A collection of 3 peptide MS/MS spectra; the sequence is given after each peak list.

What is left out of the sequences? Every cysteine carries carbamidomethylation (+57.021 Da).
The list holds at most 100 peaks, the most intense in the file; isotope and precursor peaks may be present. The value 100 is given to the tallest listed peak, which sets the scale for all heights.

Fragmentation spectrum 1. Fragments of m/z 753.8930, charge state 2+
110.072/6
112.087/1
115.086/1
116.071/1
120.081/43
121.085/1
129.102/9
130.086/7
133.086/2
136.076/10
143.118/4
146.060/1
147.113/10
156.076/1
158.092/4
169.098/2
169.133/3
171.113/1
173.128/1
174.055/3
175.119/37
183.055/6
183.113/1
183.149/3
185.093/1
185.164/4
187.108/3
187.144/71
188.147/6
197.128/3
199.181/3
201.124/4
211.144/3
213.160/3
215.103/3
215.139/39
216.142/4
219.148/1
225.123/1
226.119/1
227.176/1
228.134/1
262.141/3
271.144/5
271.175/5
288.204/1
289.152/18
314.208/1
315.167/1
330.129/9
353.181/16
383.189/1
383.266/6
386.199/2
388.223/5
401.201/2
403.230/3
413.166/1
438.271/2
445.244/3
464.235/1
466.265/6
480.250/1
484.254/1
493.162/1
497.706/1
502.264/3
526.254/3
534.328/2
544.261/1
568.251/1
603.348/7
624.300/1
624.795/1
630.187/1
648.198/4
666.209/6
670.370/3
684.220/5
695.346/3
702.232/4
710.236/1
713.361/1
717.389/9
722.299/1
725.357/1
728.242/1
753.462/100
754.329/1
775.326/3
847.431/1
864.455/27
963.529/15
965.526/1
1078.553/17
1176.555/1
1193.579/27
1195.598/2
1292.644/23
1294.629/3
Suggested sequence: TLVDDVFNSLLDR
Posterior probability: 99%
Mass error: -0.7 ppm | Bond coverage: 9 of 12 | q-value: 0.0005 | Measured neutral mass: 1505.771 Da
Labelled peaks:
- 187.144: a2
- 120.081: immonium F
- 215.139: b2
- 175.119: y1
- 864.455: y7
- 1193.579: y10
- 1292.644: y11
- 1078.553: y9
- 963.529: y8
- 330.129: internal VDD
- 717.389: y6
- 603.348: y5
- 188.147: a2+i
- 185.164: internal LV-CO
- 216.142: b2+i
- 201.124: internal SL
- 158.092: y1-NH3
- 187.108: internal VD-CO
- 197.128: b2-H2O
- 215.103: internal VD
- 199.181: internal LL-CO
- 213.160: internal LV
- 526.254: b5-H2O
- 403.230: y3
- 386.199: y3-NH3
- 227.176: internal LL
- 315.167: internal NSL
- 544.261: b5
- 112.087: immonium R-NH3
- 314.208: b3
- 847.431: y7-NH3
- 173.128: internal SL-CO
- 121.085: immonium F+i
- 183.113: internal SL-H2O
- 1176.555: y10-NH3

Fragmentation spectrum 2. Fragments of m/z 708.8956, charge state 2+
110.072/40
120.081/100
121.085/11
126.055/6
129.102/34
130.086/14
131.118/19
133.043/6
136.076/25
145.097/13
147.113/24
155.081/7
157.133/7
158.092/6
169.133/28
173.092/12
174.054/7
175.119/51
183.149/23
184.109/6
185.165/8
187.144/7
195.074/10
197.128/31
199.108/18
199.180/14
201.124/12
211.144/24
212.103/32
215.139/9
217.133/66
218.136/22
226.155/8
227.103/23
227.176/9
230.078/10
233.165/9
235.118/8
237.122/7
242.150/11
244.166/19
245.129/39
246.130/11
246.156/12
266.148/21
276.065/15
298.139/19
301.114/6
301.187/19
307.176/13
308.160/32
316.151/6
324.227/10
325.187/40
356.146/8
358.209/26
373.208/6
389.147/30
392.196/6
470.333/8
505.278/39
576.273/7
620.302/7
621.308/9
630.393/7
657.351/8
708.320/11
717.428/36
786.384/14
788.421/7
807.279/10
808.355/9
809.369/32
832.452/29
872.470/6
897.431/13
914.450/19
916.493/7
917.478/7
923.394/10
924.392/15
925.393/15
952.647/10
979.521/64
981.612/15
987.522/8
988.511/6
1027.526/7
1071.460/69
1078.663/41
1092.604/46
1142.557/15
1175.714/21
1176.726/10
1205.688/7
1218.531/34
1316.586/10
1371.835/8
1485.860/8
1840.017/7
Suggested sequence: NPLLFDSTAGLLR
Posterior probability: 99%
Mass error: -0.4 ppm | Bond coverage: 7 of 12 | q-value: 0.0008 | Measured neutral mass: 1415.777 Da
Labelled peaks:
- 120.081: immonium F
- 979.521: y9
- 175.119: y1
- 1092.604: y10
- 325.187: b3
- 717.428: y7
- 212.103: b2
- 308.160: b3-NH3
- 832.452: y8
- 307.176: b3-H2O
- 242.150: internal AGL
- 121.085: immonium F+i
- 324.227: internal PLL
- 195.074: b2-NH3
- 1205.688: y11
- 630.393: y6
- 184.109: a2
- 158.092: y1-NH3

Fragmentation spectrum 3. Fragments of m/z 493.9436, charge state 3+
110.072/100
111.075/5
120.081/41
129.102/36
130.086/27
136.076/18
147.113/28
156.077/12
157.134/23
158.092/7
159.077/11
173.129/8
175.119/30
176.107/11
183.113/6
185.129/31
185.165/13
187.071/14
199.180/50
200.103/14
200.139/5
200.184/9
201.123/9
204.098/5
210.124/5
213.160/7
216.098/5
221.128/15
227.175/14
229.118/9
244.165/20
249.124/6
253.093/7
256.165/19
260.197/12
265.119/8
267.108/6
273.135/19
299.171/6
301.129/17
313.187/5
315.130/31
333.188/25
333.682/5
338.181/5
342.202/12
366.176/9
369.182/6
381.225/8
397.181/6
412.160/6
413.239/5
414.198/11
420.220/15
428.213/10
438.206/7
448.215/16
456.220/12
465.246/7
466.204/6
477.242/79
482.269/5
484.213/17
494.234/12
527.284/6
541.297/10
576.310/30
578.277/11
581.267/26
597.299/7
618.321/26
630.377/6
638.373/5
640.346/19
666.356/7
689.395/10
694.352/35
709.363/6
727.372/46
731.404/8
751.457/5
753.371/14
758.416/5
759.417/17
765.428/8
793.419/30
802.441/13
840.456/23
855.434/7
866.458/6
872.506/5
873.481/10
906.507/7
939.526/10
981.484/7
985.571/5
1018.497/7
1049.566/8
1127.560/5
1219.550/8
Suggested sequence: LLDAQVLSGTTHPK
Posterior probability: 99%
Mass error: -0.2 ppm | Bond coverage: 11 of 13 | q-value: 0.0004 | Measured neutral mass: 1478.809 Da
Labelled peaks:
- 110.072: immonium H
- 199.180: a2
- 727.372: y7
- 129.102: y1-H2O
- 315.130: internal DAQ
- 147.113: y1
- 130.086: y1-NH3
- 618.321: y12-H2O^2
- 840.456: y8
- 244.165: y2
- 640.346: y6
- 227.175: b2
- 342.202: b3
- 414.198: internal DAQV
- 428.213: internal LDAQ
- 541.297: b5
- 939.526: y9
- 200.184: a2+i
- 1049.566: y10-H2O
- 381.225: y3
- 465.246: y4-NH3
- 397.181: internal GTTH
- 709.363: y7-H2O
- 299.171: internal AQV
- 413.239: b4
- 482.269: y4
- 111.075: immonium H+i

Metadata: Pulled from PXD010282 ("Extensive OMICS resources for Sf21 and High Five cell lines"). Species listed for the study: Spodoptera frugiperda and Trichoplusia ni. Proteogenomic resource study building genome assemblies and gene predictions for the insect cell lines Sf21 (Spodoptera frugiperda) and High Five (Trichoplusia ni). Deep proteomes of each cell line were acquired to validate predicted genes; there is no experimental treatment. Enzyme used for proteolysis: trypsin. Multiply charged fragments may be listed at their singly charged m/z, since the data were charge-deconvoluted.